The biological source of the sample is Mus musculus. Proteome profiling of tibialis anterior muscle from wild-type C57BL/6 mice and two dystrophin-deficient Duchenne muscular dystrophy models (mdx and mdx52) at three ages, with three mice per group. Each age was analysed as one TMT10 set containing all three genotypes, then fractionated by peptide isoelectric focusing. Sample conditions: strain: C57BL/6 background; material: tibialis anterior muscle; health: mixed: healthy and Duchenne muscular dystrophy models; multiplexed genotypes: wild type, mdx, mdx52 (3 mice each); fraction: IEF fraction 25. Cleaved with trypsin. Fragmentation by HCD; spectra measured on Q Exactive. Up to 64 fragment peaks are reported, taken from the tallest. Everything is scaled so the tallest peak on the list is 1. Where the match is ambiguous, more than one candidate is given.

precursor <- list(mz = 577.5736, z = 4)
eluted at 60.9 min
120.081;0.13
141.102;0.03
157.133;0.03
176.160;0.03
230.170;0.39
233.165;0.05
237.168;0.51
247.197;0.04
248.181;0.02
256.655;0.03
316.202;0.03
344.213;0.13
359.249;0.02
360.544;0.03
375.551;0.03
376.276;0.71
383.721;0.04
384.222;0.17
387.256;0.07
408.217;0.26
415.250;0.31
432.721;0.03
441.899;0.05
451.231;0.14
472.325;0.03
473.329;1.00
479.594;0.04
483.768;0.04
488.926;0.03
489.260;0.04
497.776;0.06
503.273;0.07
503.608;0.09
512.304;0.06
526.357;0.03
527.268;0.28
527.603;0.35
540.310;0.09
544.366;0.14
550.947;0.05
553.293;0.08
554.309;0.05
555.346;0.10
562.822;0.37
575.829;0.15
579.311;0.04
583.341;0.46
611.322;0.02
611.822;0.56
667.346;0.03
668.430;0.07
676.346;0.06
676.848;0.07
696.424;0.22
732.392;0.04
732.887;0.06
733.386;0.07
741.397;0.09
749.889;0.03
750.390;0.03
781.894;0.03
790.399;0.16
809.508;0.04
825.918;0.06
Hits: unidentified